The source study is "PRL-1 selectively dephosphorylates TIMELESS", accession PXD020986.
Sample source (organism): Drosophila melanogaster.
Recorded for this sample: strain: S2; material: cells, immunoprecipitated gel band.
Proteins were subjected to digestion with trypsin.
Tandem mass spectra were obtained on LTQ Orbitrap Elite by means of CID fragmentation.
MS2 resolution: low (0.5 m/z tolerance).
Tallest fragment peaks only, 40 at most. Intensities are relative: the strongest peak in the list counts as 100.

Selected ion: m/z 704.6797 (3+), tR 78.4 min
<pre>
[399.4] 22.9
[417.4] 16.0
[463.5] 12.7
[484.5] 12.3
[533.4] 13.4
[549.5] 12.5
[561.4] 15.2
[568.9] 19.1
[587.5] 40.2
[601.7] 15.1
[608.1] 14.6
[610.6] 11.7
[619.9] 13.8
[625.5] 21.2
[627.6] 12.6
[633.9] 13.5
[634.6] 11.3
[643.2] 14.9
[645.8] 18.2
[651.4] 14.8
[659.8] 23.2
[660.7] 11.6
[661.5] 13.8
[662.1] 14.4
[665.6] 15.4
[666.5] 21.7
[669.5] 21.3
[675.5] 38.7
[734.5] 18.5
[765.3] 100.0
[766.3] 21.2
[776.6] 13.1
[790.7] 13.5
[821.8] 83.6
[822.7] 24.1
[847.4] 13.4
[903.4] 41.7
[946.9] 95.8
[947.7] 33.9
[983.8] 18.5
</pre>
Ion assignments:
* 765.3 = y13(2+)
* 946.9 = y16(2+)
* 821.8 = y14(2+)
* 903.4 = y15(2+)
* 587.5 = b10-18(2+)
* 734.5 = b12(2+)
* 983.8 = b17(2+)
* 847.4 = b14(2+)
Proposed sequence: GYSYLVEELHM(ox)Q(deam)LLSNAK
Match confidence: about even, 55%
Other contenders: GYSYLVEELHM(ox)QLLSN(deam)AK (about even, 40%)
Same sequence; the site is what is uncertain.
Protein: Protein timeless (tim, P49021)
Residues: 596-613
Measured neutral mass: 2111.017 Da